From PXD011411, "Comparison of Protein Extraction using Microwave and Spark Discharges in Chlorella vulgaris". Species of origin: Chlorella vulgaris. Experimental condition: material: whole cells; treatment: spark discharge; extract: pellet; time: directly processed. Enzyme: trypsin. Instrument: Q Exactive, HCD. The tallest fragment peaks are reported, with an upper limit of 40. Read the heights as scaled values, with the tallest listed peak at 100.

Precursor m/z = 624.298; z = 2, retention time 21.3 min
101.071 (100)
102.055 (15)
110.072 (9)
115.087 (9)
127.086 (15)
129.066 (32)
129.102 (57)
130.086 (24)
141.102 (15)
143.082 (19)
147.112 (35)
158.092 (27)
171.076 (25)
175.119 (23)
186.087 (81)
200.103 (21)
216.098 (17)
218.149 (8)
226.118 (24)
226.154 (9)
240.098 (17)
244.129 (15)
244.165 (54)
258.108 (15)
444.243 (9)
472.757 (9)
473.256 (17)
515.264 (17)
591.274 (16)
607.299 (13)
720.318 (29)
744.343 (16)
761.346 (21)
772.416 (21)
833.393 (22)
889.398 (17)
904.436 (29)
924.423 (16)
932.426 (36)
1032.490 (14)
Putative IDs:
  [+57.0215]-ASQALESEEAR | 0.75
Fragment ions: 101.07 a1 | 102.06 imm. E | 129.07 b1 | 158.09 y1-NH3 | 175.12 y1 | 216.10 b2 | 591.27 y5 | 720.32 y6 | 744.34 b7 | 833.39 y7 | 904.44 y8 | 1032.49 y9